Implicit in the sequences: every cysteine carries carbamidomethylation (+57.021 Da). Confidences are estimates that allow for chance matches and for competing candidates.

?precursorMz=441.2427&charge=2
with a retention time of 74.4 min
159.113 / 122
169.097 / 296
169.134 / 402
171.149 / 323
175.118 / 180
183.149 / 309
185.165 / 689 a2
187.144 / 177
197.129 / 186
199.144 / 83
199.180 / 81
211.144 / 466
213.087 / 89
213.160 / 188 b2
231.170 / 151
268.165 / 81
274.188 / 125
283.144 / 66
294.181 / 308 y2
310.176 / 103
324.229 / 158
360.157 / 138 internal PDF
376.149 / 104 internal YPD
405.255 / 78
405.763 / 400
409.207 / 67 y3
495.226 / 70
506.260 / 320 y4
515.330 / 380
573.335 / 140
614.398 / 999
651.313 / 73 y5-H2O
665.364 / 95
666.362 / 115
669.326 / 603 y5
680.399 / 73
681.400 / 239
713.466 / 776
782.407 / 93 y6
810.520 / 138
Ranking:
1) VIYPDFK - near certain
Modified residues: none; Elemental formula: C44H64N8O11; Theoretical neutral mass: 880.4695 Da; Precursor error: +1.6 ppm; Matched intensity: 27%; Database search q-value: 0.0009; Measured neutral mass: 880.471 Da
Likely also present: APVVNILR, 2+, precursor 441.28. Ions: 169.097 -> b2; 175.118 -> y1; 268.165 -> b3; 515.330 -> y4; 614.398 -> y5; 713.466 -> y6; 810.520 -> y7

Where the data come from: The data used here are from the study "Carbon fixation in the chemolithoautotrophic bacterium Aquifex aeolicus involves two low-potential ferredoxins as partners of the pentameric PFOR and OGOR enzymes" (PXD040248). The sample comes from Aquifex aeolicus. Experimental condition: strain: VF5; material: cells; medium: SME mineral medium with thiosulfate under H2/CO2; time: late exponential phase; extract: total protein extract (5% SDS), S-Trap digestion. Enzyme: trypsin. The fragmentation method was HCD, and the measurements were made on Q Exactive.